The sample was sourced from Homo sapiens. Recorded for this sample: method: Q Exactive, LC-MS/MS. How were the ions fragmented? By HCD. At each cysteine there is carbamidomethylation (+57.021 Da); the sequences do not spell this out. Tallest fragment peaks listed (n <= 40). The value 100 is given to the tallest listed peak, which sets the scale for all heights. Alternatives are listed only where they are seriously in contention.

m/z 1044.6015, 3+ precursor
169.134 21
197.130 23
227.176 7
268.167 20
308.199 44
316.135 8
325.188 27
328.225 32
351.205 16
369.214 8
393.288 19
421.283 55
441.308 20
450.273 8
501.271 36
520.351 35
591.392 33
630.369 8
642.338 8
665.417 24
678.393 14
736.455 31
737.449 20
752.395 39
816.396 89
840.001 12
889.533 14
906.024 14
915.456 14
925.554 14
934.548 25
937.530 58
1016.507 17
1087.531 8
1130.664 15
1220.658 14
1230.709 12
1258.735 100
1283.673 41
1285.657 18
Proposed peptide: RAPAVAVAPTPVQPPIIVAPVATVPAM(+15.99)PQEK
Est. probability: 90%
Chemical formula: C143H239N37O39S
Theoretical neutral mass: 3130.7577 Da
Matched intensity: 78%
Organism: Homo sapiens
Labelled peaks:
169.134 21 int. PV-CO
197.130 23 int. PV
227.176 7 int. II
268.167 20 int. PAV
308.199 44 int. PPI
316.135 8 y5-NH3^2+
325.188 27 int. PVQ
328.225 32 unassigned
351.205 16 unassigned
369.214 8 int. VAPT
393.288 19 unassigned
421.283 55 int. PPII
441.308 20 unassigned
450.273 8 unassigned
501.271 36 y4
520.351 35 int. PPIIV
591.392 33 unassigned
630.369 8 unassigned
642.338 8 y12^2+
665.417 24 b7
678.393 14 b14^2+
736.455 31 b8
737.449 20 unassigned
752.395 39 y7-CH4SO
816.396 89 y7
840.001 12 b17^2+
889.533 14 b18^2+
906.024 14 unassigned
915.456 14 y8
925.554 14 unassigned
934.548 25 b10
937.530 58 y18^2+
1016.507 17 y9
1087.531 8 y10
1130.664 15 b12
1220.658 14 unassigned
1230.709 12 unassigned
1258.735 100 b13
1283.673 41 y12
1285.657 18 unassigned